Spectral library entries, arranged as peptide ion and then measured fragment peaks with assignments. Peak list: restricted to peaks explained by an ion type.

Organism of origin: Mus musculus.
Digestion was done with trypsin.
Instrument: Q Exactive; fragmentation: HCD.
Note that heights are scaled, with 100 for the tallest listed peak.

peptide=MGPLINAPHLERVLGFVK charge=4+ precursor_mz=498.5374
147.113(23.50) [y1]
155.082(36.84) [internal GP]
161.075(3.85) [a2]
183.150(44.80) [internal PL-CO]
189.069(6.63) [b2]
211.145(25.44) [internal PL]
228.135(7.94) [internal IN]
235.119(4.84) [internal PH]
246.182(6.34) [y2]
268.166(26.83) [internal GPL]
299.172(4.37) [internal INA]
432.261(8.23) [y11^3]
450.273(5.44) [y4]
451.522(76.32) [y16^4]
451.772(55.76) [y16^4+i]
493.953(4.56) [y13^3]
530.830(15.27) [y9^2]
531.648(15.09) [y14^3]
531.983(21.33) [y14^3+i]
563.353(5.29) [y5]
599.359(17.63) [y10^2]
601.696(5.70) [y16^3]
639.377(4.51) [y11-NH3^2]
647.884(73.10) [y11^2]
683.406(21.63) [y12^2]
683.911(28.91) [y12^2+i]
731.916(15.50) [y13-NH3^2]
740.428(100.00) [y13^2]
796.965(57.62) [y14^2]
853.509(21.25) [y15^2]
1294.776(4.92) [y11]
Estimated probability: 0.99

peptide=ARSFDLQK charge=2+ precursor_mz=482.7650
84.045(29.96) [imm Q-NH3]
84.082(51.05) [imm K-NH3]
86.097(54.20) [imm L/I]
88.040(2.16) [imm D]
101.072(34.09) [imm Q]
120.081(8.12) [imm F]
129.103(84.73) [y1-H2O]
130.087(42.49) [y1-NH3]
147.113(66.13) [y1]
211.120(11.71) [b2-NH3]
228.145(2.73) [b2]
242.151(7.61) [internal LQ]
257.161(9.02) [y2-H2O]
258.146(24.24) [y2-NH3]
275.172(7.73) [y2]
289.139(3.48) [b5^2]
345.683(9.04) [b6^2]
388.257(13.74) [y3]
474.253(26.46) [p-NH3^2]
560.250(2.35) [b5-NH3]
577.274(100.00) [b5]
690.356(41.48) [b6]
737.385(3.07) [y6]
818.416(16.28) [b7]
Estimated probability: 0.95